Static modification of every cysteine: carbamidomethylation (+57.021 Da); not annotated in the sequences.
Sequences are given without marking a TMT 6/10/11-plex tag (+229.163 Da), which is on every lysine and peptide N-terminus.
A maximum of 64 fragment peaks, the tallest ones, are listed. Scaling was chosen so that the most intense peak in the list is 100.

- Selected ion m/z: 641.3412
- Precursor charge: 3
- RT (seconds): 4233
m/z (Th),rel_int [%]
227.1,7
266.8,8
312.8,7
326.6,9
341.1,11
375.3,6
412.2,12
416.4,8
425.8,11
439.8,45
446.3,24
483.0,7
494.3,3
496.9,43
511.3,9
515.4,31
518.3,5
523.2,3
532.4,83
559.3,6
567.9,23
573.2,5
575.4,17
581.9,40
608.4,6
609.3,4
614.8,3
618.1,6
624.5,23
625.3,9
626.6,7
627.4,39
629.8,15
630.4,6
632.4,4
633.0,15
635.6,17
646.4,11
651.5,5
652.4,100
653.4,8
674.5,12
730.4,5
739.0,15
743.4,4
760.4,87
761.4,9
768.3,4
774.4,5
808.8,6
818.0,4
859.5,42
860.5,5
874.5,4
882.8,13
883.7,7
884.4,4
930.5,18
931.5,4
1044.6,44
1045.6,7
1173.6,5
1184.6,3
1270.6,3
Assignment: WVHPENAVNAEASLR
Conf.: very high, 99%
Intensity explained: 71% | Backbone bonds with an ion: 14 of 14 | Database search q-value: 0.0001 | Species: Homo sapiens | Neutral mass: 1921.002 Da | Stretches of unproven order: none
Explained peaks: b3++ at 326.6 | y3 at 375.3 | b1 at 416.4 | b5++ at 439.8 | y4 at 446.3 | b6++ at 496.9 | b2 at 515.4 | b7++ at 532.4 | y5 at 575.4 | b8++ at 581.9 | a3 at 624.5 | b9-H2O++ at 629.8 | y6 at 646.4 | b3 at 652.4 | b3 isotope at 653.4 | b10++ at 674.5 | b11++ at 739.0 | y7 at 760.4 | y7 isotope at 761.4 | b12++ at 774.4 | b13++ at 818.0 | y8 at 859.5 | b14++ at 874.5 | y9 at 930.5 | y9 isotope at 931.5 | y10 at 1044.6 | y11 at 1173.6 | y12 at 1270.6

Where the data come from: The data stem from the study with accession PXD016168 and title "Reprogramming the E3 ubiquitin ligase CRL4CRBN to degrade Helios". The sample analysed here came from Homo sapiens. Recorded for this sample: run type: fraction series; strain: Jurkat; material: cells; health: T-cell acute lymphoblastic leukemia cell line; time: 4 hours; tmt channels: vehicle (DMSO) x3, ALV1 1 µM, ALV2 1 µM; fraction: 8. Proteolytic enzyme: trypsin. How were the spectra acquired? On Orbitrap Fusion Lumos, using CID. Low-resolution MS/MS; allow 0.5 m/z on fragment masses.